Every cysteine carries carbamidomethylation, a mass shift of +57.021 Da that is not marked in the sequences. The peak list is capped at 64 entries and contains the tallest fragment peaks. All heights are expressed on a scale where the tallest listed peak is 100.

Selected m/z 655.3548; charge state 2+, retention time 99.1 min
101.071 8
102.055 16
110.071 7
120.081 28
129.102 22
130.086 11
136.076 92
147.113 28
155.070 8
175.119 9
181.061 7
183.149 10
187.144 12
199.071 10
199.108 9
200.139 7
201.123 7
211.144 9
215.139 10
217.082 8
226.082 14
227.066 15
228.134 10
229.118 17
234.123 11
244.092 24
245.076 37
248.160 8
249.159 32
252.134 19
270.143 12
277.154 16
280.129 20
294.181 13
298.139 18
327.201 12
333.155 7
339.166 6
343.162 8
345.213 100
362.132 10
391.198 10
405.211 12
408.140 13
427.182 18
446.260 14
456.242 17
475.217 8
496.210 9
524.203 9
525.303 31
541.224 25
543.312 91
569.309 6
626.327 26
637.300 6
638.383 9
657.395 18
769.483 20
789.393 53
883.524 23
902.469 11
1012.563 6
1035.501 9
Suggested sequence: [Gln->pyro-Glu]-QSVENLLPTPTK (high, 99%)
Elemental formula: C58H96N14O20
Protein match: Dynein axonemal heavy chain 12 (DNAH12, Q6ZR08)
Organism: Homo sapiens
Fragment assignments: {"101.071": "Imm-Q", "102.055": "Imm-E", "129.102": "y1-18", "130.086": "y1-17", "147.113": "y1", "181.061": "b2-18", "183.149": "internal LP-28", "199.071": "b2", "199.108": "internal PT", "200.139": "internal NL-28", "201.123": "internal VE-28", "211.144": "internal LP", "226.082": "internal EN-18", "228.134": "internal NL", "229.118": "internal VE", "244.092": "internal EN", "248.160": "y2", "270.143": "a3", "280.129": "b3-18", "298.139": "b3", "327.201": "y3-18", "343.162": "internal VEN", "345.213": "y3", "427.182": "b4", "446.260": "y4", "456.242": "internal VENL", "524.203": "b5-17", "525.303": "y5-18", "541.224": "b5", "543.312": "y5", "638.383": "y6-18", "769.483": "y7", "883.524": "y8", "1012.563": "y9"}

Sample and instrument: Taxon: Homo sapiens. The peptides come from proteins digested with trypsin. Fragmentation mode: HCD.